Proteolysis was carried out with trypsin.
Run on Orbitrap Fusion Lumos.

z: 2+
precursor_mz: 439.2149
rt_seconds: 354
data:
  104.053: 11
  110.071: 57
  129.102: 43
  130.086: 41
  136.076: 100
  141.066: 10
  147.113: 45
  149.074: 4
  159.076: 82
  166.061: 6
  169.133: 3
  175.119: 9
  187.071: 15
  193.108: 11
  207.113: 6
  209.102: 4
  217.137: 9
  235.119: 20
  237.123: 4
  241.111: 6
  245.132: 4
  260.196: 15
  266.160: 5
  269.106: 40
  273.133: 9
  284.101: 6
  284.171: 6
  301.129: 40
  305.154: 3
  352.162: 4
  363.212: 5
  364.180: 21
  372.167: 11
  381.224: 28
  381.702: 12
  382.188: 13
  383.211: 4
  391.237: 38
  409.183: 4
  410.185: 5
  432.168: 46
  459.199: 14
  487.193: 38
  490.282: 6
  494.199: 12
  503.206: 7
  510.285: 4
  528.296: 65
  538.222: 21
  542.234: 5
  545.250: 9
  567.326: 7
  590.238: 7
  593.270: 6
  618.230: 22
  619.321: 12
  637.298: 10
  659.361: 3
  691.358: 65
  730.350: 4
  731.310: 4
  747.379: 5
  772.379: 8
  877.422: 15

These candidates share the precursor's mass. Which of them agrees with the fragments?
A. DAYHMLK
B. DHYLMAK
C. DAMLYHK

Best fit: A
Matched fragment ions of the b and y series: 10 for A, 3 for B and 6 for C.

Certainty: 99%
Fragment assignments:
147.113  y1
260.196  y2
391.237  y3
528.296  y4
691.358  y5
381.702  y6++
187.071  b2
487.193  b4
618.230  b5
731.310  b6
129.102  y1-H2O
130.086  y1-NH3
510.285  y4-H2O
159.076  a2
459.199  a4
590.238  a5
877.422  precursor
217.137  internal ML-CO
241.111  internal HM-CO
245.132  internal ML
269.106  internal HM
273.133  internal YH-CO
301.129  internal YH
372.167  internal AYH
382.188  internal HML
432.168  internal YHM
503.206  internal AYHM
545.250  internal YHML
104.053  immonium M
110.071  immonium H
136.076  immonium Y